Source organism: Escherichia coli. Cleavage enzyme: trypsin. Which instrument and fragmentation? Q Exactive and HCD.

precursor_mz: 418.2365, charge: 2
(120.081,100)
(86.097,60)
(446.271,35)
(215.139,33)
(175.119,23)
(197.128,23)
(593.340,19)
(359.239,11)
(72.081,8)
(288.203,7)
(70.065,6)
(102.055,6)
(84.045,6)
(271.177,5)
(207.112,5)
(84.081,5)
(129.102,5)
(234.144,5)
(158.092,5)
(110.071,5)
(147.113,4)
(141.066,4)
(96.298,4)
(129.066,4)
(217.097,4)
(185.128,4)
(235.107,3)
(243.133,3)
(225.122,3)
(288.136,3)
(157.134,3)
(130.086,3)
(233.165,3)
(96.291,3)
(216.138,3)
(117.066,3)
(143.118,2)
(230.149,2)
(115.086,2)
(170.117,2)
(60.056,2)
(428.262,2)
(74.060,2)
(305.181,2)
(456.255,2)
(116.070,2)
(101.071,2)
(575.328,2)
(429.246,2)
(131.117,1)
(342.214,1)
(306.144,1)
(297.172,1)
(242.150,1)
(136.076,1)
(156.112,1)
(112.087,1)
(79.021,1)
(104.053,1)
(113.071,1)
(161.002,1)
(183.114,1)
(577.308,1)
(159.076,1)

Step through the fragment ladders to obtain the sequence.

The precursor has m/z 418.2365 and charge 2+, which gives a neutral mass of 834.458 Da.

y series, C-terminal end first, starting from the mass of water plus a proton (19.018):
y1 175.119: +156.101 = R
y2 288.203: +113.084 = L/I
y3 359.239: +71.036 = A
y4 446.271: +87.032 = S
y5 593.340: +147.069 = F
Subtract the last y ion from the whole peptide (MH+): 242.13 = possibly E + L/I, or K + N

That gives <242.13>FSALR; these steps do not settle the rest. Each L may be isoleucine.

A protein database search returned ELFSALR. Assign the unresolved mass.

242.13 Da is EL, whose residues add up to 242.127.
The peptide's calculated mass is 834.460 Da.

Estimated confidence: almost certain
Explained peaks:
imm F: 120.081
imm L/I: 86.097
y4: 446.271
a2: 215.139
y1: 175.119
y5: 593.340
y3: 359.239
y2: 288.203
a1: 102.055
imm E-H2O: 84.045
y2-NH3: 271.177
internal-FS-CO: 207.112
y1-NH3: 158.092
internal-SA-H2O: 141.066
internal-FS-H2O: 217.097
internal-AL: 185.128
internal-FS: 235.107
b2: 243.133
b2-H2O: 225.122
internal-FSA-H2O: 288.136
internal-AL-CO: 157.134
y4-H2O: 428.262
y5-H2O: 575.328
y4-NH3: 429.246
y3-NH3: 342.214
internal-FSA: 306.144
y5²⁺: 297.172
imm R-NH3: 112.087
internal-SA: 159.076